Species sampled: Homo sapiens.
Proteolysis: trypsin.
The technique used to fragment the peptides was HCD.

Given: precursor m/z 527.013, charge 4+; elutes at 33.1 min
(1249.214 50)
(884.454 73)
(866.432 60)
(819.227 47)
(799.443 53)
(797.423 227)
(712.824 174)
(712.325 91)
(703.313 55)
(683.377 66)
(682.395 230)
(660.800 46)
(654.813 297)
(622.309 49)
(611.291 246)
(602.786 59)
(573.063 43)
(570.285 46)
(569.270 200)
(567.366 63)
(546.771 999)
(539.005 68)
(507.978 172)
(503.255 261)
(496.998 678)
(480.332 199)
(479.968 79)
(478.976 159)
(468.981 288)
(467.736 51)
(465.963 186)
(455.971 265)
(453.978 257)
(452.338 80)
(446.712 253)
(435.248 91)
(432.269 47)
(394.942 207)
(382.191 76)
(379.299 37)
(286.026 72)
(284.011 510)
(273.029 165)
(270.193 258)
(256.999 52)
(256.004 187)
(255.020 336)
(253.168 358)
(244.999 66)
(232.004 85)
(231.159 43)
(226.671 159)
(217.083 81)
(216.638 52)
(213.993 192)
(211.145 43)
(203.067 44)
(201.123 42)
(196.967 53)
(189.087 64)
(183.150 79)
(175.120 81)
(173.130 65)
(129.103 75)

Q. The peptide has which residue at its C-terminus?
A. Arginine, symbol R.

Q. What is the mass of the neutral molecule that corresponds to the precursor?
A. It is 2104.023 Da, since (m/z − 1.00728) × 4 gives that value.

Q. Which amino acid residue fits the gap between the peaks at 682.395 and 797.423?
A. The interval measures 115.028 and matches aspartate (D), residue mass 115.027.

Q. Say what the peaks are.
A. [(175.12, "y1"), (432.27, "y3"), (216.64, "y3++"), (382.19, "y6++"), (446.71, "y7++"), (503.26, "y8++"), (546.77, "y9++"), (611.29, "y10++"), (654.81, "y11++"), (712.33, "y12++"), (270.19, "b2"), (480.33, "b4"), (567.37, "b5"), (682.40, "b6"), (797.42, "b7"), (884.45, "b8"), (602.79, "y10-NH3++"), (703.31, "y12-H2O++"), (253.17, "b2-NH3"), (866.43, "b8-H2O"), (452.34, "a4"), (173.13, "internal IS-CO"), (183.15, "internal PI-CO"), (189.09, "internal SE-CO"), (201.12, "internal IS"), (203.07, "internal SD"), (211.15, "internal PI"), (217.08, "internal SE")]

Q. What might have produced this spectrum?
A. LRPISDDSESIEESDTRR
Reliability: very strong

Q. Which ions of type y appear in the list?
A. y1, y3, y6, y7, y8, y9, y10, y11 and y12.

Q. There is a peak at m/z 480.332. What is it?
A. You are looking at b4 at m/z 480.332, which corresponds to the first 4 residues (LRPI), charge 1+.

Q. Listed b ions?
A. b2, b4, b5, b6, b7 and b8.